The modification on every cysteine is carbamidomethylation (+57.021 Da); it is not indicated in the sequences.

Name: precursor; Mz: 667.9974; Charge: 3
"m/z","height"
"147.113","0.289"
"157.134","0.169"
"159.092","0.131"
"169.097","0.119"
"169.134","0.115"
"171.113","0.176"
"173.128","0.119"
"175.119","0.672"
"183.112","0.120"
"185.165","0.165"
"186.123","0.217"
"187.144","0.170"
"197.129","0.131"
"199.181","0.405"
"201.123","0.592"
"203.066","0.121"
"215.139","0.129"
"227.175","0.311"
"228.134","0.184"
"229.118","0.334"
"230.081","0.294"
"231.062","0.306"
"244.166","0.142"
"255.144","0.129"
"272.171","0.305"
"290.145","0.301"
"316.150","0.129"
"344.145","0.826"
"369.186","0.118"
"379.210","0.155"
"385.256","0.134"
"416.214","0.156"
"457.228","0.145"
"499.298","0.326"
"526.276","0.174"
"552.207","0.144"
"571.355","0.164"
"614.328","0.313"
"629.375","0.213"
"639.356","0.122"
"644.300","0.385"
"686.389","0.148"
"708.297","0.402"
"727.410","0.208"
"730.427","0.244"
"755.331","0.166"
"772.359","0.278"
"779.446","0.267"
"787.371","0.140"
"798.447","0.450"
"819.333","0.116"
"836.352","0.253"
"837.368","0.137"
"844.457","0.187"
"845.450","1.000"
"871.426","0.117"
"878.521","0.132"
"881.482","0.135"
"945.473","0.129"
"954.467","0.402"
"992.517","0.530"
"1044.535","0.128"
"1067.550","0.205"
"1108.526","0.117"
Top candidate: LQHFIEEGLVQGVM[+15.9949]DDR
Certainty: near certain
Other possibilities: none in contention
Modifications: oxidation on M14; Share of listed intensity explained: 24%; Bond coverage: 10 of 16; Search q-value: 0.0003
Assigned peaks:
* 175.119 = y1
* 290.145 = y2
* 552.207 = y4
* 708.297 = y6
* 836.352 = y7
* 379.210 = b3
* 526.276 = b4
* 639.356 = b5
* 954.467 = b8
* 1067.550 = b9
* 644.300 = y6-CH4SO
* 772.359 = y7-CH4SO
* 819.333 = y7-NH3
* 871.426 = y8-CH4SO

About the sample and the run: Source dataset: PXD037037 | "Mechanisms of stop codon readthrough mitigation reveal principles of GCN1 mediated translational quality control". The study covers Caenorhabditis elegans and Homo sapiens. Proteins were digested with trypsin. Acquisition details: instrument Q Exactive HF, fragmentation HCD.